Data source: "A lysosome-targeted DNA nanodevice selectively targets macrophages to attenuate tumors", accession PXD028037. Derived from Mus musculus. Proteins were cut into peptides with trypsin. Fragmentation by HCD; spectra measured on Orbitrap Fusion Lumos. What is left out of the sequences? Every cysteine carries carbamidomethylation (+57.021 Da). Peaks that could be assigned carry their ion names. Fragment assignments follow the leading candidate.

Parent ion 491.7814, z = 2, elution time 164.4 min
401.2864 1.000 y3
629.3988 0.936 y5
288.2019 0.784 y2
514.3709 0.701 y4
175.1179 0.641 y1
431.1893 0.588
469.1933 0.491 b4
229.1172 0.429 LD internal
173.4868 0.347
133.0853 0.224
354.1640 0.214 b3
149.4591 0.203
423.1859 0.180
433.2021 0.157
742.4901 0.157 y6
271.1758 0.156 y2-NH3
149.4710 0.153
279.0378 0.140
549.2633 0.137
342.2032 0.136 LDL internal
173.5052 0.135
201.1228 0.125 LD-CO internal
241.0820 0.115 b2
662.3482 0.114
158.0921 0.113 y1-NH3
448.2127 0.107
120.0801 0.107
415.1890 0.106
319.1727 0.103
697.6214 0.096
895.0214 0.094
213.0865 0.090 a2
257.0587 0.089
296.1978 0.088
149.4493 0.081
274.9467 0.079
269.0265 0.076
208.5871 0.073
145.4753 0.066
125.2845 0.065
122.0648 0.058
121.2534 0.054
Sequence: [Gln->pyro-Glu]-QELDLLLR, probability 98%
Modified residues: cyclisation to pyroglutamate on the N-terminus | Precursor mass error: -1.3 ppm | Matched intensity: 62% | Bond coverage: 6 of 7 | Observed mass: 981.548 Da | Residues whose order the peaks leave open: Q1-E2
Likely interfering peptide: CLAAALIVLTESGR [z=3] - 319.17 [y3], 448.21 [y4], 549.26 [y5], 662.35 [y6]